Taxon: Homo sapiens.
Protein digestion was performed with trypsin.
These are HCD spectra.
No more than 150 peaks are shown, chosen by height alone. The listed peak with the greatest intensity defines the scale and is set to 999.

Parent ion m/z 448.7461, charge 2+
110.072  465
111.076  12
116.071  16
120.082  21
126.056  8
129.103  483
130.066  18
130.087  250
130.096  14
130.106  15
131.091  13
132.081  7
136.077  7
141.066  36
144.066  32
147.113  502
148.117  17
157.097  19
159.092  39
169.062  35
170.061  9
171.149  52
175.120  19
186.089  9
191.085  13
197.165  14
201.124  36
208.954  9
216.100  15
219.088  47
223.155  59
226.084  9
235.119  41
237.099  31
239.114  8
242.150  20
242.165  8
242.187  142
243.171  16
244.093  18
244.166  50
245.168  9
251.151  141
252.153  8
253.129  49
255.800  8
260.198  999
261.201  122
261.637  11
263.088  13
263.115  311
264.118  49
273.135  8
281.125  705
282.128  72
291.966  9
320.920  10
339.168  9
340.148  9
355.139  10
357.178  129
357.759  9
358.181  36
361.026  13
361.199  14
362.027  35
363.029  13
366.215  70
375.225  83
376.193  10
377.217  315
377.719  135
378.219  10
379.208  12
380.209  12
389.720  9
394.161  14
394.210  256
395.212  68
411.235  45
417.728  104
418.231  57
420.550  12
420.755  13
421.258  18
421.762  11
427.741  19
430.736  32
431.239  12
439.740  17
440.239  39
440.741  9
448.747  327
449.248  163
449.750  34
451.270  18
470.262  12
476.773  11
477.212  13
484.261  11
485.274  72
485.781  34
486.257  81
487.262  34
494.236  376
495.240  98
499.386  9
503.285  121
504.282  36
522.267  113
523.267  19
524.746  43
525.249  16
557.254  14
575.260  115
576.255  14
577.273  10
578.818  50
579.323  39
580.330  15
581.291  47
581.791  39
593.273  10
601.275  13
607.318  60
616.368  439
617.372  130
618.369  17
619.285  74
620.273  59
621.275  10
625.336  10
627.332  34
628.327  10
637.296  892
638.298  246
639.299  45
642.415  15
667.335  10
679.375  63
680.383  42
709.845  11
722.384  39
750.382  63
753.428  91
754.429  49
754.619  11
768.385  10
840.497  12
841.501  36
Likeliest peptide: (ac)-THLQDLK
Confidence in the match: 99%
Other contenders: n/a
Mods: acetylation on the N-terminus | Molecular formula: C39H65N11O13 | Calculated mass: 895.4763 Da | Neutral mass: 895.478 Da | Order not fixed by the main ion series: none
Interpreted peaks:
- imm(H), 110.07
- imm(H) isotope, 111.08
- a1, 116.07
- y1-H2O, 129.10
- y1-NH3, 130.09
- y1-NH3 isotope, 131.09
- b1, 144.07
- y1, 147.11
- y1 isotope, 148.12
- internal-QD-CO, 216.10
- internal-HL-CO, 223.16
- internal-LQ, 242.15
- y2-H2O, 242.19
- y2-NH3, 243.17
- internal-QD, 244.09
- internal-HL, 251.15
- internal-HL isotope, 252.15
- a2, 253.13
- y2, 260.20
- y2 isotope, 261.20
- b4²⁺, 261.64
- b2-H2O, 263.12
- b2-H2O isotope, 264.12
- b2, 281.13
- b2 isotope, 282.13
- internal-LQD, 357.18
- internal-LQD isotope, 358.18
- a3, 366.22
- y3, 375.23
- y6²⁺, 377.22
- y6²⁺ isotope, 377.72
- y6²⁺ 2nd isotope, 378.22
- internal-HLQ, 379.21
- b3, 394.21
- b3 isotope, 395.21
- parent-H2O²⁺, 439.74
- parent-NH3²⁺, 440.24
- parent-NH3²⁺ isotope, 440.74
- parent²⁺, 448.75
- parent²⁺ isotope, 449.25
- parent²⁺ 2nd isotope, 449.75
- internal-LQDL, 470.26
- y4-H2O, 485.27
- y4-NH3, 486.26
- y4-NH3 isotope, 487.26
- internal-HLQD, 494.24
- internal-HLQD isotope, 495.24
- y4, 503.29
- b4, 522.27
- b4 isotope, 523.27
- y5, 616.37
- y5 isotope, 617.37
- b5-H2O, 619.29
- b5-NH3, 620.27
- b5-NH3 isotope, 621.28
- b5, 637.30
- b5 isotope, 638.30
- b5 2nd isotope, 639.30
- a6, 722.38
- b6, 750.38
- y6, 753.43
- y6 isotope, 754.43